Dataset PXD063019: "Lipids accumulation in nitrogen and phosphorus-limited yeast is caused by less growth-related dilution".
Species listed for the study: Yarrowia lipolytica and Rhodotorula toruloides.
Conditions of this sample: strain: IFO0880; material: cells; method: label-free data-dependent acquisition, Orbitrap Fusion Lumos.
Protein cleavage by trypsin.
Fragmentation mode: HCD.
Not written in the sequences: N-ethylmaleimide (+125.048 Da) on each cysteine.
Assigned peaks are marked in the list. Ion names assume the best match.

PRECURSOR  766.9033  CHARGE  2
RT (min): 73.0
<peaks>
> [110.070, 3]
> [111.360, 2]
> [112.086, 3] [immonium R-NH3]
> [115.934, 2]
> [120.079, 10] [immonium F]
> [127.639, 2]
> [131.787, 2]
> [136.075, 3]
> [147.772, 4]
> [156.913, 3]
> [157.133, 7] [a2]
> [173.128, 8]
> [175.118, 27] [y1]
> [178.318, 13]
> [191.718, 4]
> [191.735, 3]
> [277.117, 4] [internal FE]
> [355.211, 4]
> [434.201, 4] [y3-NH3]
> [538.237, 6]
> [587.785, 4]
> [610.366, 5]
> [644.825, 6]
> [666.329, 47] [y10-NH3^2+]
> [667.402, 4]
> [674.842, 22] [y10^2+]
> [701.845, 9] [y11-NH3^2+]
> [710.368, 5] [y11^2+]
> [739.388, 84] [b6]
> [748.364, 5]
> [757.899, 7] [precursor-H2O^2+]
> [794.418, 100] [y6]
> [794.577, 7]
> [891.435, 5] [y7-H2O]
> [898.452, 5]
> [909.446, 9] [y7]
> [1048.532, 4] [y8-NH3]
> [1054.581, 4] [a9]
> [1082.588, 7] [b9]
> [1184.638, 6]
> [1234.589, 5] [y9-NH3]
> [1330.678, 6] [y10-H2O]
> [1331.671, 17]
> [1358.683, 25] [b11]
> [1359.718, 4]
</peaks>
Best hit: IAPWRDPVFFER - near certain
PTMs: none
Molecular formula: C74H105N19O17
Calculated mass: 1531.7936 Da
Matched intensity: 76%
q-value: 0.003
Cleavage: one end was not made by the enzyme
Order not shown by the fragments: P3-R5, P7-F9, F10-E11